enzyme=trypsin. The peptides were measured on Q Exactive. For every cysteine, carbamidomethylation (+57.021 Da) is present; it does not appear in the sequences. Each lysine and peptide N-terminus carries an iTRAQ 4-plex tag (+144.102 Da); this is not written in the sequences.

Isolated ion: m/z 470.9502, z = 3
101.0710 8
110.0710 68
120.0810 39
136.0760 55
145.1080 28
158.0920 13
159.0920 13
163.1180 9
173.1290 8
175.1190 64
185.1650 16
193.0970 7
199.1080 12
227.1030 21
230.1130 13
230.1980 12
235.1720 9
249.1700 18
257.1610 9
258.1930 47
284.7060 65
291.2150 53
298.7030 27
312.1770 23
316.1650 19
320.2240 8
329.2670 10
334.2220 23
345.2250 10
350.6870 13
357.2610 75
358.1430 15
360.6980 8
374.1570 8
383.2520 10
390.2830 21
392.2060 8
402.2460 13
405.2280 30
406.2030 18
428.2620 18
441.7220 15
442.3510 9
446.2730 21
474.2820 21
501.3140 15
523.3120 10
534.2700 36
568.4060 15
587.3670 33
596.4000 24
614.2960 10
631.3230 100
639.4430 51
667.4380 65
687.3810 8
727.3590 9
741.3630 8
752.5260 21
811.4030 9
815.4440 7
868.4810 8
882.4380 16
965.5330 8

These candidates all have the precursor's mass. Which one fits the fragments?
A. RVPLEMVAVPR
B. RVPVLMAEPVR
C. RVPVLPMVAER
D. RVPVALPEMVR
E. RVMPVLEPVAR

D, RVPVALPEMVR. Count of matched b and y ions: 2 for A, 5 for B, 5 for C, 11 for D and 2 for E.

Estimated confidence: 0.99
Labelled peaks:
145.1080	tag ion
158.0920	y1-NH3
175.1190	y1
249.1700	b3^2+
257.1610	y2-NH3
298.7030	b4^2+
316.1650	y5^2+
334.2220	b5^2+
358.1430	internal PEM
383.2520	b2-NH3
405.2280	y3
534.2700	y4
568.4060	a4
596.4000	b4
614.2960	y5-NH3
631.3230	y5
639.4430	a5
667.4380	b5
815.4440	y7